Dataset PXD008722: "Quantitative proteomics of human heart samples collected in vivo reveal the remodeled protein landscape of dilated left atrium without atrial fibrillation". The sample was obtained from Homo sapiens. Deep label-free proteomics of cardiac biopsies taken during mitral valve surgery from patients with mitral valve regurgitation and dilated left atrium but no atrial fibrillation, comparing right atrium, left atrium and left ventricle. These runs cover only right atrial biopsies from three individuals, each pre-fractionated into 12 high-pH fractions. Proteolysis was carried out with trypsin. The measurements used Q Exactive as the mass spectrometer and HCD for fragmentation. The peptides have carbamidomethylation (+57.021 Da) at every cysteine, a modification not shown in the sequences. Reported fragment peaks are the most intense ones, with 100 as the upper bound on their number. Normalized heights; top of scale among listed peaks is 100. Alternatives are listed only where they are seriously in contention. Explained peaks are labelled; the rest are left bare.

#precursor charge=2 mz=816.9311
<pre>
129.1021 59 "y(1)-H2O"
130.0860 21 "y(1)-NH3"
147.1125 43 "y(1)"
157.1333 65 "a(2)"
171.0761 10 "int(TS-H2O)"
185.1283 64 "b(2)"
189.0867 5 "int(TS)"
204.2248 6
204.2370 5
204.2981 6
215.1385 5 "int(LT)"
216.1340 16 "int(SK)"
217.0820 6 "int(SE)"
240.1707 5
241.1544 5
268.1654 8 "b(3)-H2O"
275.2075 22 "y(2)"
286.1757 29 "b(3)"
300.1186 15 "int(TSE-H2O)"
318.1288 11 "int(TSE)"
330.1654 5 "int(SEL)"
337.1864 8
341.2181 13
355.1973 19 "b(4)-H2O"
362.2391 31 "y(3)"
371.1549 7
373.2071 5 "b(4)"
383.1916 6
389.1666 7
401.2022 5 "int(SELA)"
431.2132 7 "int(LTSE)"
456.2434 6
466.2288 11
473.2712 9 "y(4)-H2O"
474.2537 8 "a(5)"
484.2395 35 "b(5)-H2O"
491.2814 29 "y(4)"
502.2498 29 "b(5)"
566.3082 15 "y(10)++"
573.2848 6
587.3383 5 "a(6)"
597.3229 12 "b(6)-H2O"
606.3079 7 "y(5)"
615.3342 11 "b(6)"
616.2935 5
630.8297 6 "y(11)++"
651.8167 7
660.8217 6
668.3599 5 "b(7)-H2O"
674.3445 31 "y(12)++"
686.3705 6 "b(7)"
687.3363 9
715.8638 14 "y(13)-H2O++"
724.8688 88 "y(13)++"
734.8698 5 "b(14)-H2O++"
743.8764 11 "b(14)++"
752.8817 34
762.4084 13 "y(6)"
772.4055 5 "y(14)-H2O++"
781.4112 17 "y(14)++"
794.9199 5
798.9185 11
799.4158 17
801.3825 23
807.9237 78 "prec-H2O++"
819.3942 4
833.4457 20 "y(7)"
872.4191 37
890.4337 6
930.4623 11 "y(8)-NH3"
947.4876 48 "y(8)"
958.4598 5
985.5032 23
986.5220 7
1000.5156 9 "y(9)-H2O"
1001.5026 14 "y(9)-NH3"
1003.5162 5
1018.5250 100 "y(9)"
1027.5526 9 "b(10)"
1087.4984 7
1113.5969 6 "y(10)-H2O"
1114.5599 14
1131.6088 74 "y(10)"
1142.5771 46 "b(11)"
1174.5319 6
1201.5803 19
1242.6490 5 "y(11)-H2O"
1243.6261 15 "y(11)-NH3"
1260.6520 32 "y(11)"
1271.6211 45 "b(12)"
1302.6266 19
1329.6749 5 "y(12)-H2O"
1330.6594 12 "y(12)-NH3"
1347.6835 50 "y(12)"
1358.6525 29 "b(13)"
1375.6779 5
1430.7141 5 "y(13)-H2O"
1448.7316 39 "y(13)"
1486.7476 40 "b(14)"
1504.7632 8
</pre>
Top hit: ALTSELANARDESKK
Estimated confidence: very strong
PTMs: none | Explained intensity: 80% | Backbone bonds with an ion: 14 of 14 | Source protein: Moesin (MSN, P26038) | Position in protein: 524-538 | Neutral mass: 1631.848 Da | Order taken from the database: none